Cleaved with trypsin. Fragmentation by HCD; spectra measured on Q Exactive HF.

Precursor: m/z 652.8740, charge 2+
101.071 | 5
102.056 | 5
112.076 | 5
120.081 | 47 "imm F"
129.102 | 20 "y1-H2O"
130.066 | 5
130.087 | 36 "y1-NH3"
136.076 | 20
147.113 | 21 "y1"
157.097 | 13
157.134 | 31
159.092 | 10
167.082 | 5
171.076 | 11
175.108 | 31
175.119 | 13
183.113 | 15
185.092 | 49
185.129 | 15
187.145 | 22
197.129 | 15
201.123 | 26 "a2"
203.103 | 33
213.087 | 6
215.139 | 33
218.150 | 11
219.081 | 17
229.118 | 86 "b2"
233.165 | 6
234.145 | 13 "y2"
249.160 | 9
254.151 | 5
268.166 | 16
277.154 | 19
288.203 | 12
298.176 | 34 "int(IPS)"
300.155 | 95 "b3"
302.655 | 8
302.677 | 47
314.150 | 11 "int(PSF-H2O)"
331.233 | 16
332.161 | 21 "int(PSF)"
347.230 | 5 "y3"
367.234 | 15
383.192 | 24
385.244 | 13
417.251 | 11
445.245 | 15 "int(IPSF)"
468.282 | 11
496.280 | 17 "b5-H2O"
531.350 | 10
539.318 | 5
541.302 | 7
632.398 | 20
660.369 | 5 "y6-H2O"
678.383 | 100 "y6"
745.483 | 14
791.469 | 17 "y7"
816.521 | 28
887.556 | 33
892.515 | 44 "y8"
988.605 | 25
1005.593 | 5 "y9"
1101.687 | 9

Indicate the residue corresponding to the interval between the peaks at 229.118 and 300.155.
Observed 71.037, residue mass 71.037, matched to alanine (A).

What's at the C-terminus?
Lysine, symbol K.

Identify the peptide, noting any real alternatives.
  LDAITIPSFISK, probability 90%
Likely co-fragmented peptide: TTLTAAITTVLAK, 2+, precursor 652.40. Ions: b2 203.10, y2 218.15, y3 331.23, y5 531.35, y6 632.40, y7 745.48, y8 816.52, y9 887.56, y10 988.61, y11 1101.69